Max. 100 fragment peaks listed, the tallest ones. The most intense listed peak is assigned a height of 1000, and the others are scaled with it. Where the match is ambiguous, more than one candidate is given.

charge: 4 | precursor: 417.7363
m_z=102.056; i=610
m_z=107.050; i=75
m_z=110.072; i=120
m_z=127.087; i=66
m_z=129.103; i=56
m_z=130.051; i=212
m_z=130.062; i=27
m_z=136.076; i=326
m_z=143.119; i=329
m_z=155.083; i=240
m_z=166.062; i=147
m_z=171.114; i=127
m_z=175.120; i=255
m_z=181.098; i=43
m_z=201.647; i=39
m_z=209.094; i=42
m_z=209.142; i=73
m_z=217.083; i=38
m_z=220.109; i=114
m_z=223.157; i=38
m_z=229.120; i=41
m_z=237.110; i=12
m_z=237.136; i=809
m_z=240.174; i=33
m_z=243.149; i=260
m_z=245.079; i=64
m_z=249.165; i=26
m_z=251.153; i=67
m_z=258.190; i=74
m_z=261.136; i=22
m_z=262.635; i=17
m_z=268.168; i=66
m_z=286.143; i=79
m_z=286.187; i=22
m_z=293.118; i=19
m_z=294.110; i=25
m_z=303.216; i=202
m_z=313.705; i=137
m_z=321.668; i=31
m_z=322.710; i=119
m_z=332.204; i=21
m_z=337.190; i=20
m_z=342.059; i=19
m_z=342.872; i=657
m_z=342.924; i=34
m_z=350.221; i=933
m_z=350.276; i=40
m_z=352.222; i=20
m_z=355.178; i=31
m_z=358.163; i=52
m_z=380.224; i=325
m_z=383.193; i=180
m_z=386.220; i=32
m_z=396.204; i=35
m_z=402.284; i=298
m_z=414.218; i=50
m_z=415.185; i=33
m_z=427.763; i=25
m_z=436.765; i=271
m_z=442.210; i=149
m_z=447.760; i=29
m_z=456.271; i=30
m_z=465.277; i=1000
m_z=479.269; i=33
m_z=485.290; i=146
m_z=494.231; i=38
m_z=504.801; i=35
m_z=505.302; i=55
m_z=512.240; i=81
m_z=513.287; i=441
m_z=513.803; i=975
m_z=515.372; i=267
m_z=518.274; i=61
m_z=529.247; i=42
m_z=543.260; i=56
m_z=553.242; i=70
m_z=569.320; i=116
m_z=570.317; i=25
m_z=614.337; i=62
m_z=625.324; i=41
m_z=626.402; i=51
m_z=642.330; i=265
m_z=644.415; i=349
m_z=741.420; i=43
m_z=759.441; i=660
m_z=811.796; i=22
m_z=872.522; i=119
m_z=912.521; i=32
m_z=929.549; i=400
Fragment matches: 102.056 (E immonium) | 110.072 (H immonium) | 127.087 (internal-PG-CO) | 136.076 (Y immonium) | 143.119 (internal-GL-CO) | 155.083 (internal-PG) | 171.114 (internal-GL) | 175.120 (y1) | 201.647 (y3^2) | 209.142 (a2) | 217.083 (internal-DE-CO) | 223.157 (internal-HI-CO) | 229.120 (internal-LD) | 237.136 (b2) | 245.079 (internal-DE) | 251.153 (internal-HI) | 258.190 (y4^2) | 268.168 (internal-PGL) | 286.143 (internal-GLD) | 286.187 (y2-NH3) | 303.216 (y2) | 313.705 (y5-H2O^2) | 321.668 (b5^2) | 322.710 (y5^2) | 342.872 (y9^3) | 350.221 (b3) | 358.163 (internal-LDE) | 380.224 (y6^2) | 383.193 (internal-PGLD) | 402.284 (y3) | 414.218 (internal-HIY) | 415.185 (internal-GLDE) | 427.763 (y7-H2O^2) | 436.765 (y7^2) | 456.271 (y8-H2O^2) | 465.277 (y8^2) | 485.290 (a4) | 504.801 (y9-H2O^2) | 512.240 (internal-PGLDE) | 513.287 (b4) | 513.803 (y9^2) | 515.372 (y4) | 543.260 (internal-HIYE) | 569.320 (y10-H2O^2) | 614.337 (a5) | 625.324 (internal-PGLDEL) | 626.402 (y5-H2O) | 642.330 (b5) | 644.415 (y5) | 759.441 (y6) | 872.522 (y7) | 912.521 (y8-NH3) | 929.549 (y8)
Top hit: VHIYEPGLDELVKR
Confidence: 99%
Alternatives: -
Mods: none | Calculated mass: 1666.9043 Da | Precursor error: +7.1 ppm | Explained intensity: 86% | Bonds covered: 12 of 13 | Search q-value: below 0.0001 | Protein match: UDP-glucose 6-dehydrogenase (C3Y92_12650, A0A4P6I2H5) | Residues: 44-57

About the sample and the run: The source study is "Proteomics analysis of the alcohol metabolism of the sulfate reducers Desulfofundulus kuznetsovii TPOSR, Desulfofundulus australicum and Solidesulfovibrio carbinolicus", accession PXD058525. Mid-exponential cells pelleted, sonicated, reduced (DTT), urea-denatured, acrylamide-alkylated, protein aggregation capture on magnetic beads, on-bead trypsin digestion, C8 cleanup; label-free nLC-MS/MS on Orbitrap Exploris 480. Sample conditions: material: cells; genotype: wild type; treatment: electron donor: ethanol; dose: 20 mM; medium: sulfate basal medium with cobalt and vitamin B12; time: mid-exponential phase. Enzyme: trypsin. The measurements used Orbitrap Exploris 480 as the mass spectrometer and HCD for fragmentation.